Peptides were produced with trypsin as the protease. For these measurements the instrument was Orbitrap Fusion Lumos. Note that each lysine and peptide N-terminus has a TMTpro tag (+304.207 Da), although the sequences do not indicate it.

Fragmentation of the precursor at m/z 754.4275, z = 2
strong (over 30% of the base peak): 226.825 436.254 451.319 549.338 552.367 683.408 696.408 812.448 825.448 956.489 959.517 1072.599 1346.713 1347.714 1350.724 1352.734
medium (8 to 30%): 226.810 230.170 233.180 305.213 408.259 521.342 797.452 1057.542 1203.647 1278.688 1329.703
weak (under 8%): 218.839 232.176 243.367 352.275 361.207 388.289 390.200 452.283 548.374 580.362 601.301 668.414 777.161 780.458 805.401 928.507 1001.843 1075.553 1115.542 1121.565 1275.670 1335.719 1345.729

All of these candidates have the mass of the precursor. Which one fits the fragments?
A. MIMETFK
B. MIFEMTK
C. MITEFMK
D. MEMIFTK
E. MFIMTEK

Chosen: B (MIFEMTK). Count the b and y ions that match: 6 for A, 12 for B, 6 for C, 6 for D and 8 for E.

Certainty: firm, 99%
Labelled peaks: {"tag ion": 305.213, "IFE internal": 390.200, "a_1": 408.259, "b_1": 436.254, "y_1": 451.319, "a_2": 521.342, "b_2": 549.338, "y_2": 552.367, "a_3": 668.414, "y_3": 683.408, "b_3": 696.408, "a_4": 797.452, "y_4": 812.448, "b_4": 825.448, "b_5": 956.489, "y_5": 959.517, "b_6": 1057.542, "y_6": 1072.599}